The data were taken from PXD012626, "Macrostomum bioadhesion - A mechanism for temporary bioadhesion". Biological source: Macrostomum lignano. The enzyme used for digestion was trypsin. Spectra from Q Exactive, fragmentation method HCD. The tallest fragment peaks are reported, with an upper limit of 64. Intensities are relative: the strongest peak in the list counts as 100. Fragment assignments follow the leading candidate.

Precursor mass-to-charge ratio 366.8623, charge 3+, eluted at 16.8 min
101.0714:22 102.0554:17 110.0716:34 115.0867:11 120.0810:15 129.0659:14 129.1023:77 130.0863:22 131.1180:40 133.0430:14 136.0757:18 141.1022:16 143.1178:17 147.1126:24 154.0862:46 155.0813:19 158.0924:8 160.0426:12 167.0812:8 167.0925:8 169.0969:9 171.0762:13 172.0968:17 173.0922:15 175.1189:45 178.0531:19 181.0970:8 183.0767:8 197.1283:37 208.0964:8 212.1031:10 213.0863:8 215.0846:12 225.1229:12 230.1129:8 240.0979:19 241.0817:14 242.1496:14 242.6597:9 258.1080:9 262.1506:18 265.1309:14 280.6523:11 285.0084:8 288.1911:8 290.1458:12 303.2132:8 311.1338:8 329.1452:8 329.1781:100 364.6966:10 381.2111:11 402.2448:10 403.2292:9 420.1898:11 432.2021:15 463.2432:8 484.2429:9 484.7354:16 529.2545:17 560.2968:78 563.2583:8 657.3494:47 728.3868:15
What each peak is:
y(1)	147.1126
y(2)	303.2132
y(3)	463.2432
y(4)	560.2968
y(4)++	280.6523
y(5)	657.3494
y(5)++	329.1781
y(6)	728.3868
y(6)++	364.6966
b(2)	242.1496
y(1)-H2O	129.1023
y(1)-NH3	130.0863
y(8)-H2O++	484.2429
y(8)-NH3++	484.7354
b(2)-NH3	225.1229
int. QEA-H2O	311.1338
int. QEA	329.1452
immonium Q	101.0714
immonium E	102.0554
immonium C(cam)	133.0430
Ranking: {"LQEAPPC(+57.02)RK": "high, 99%"}
Chemical formula: C46H79N15O14S | Theoretical neutral mass: 1097.5652 Da | Bonds covered: 7 of 8 | Source protein: Uncharacterized protein (BOX15_Mlig022832g1, A0A267DQG2) | Residues whose order the peaks leave open: L1-Q2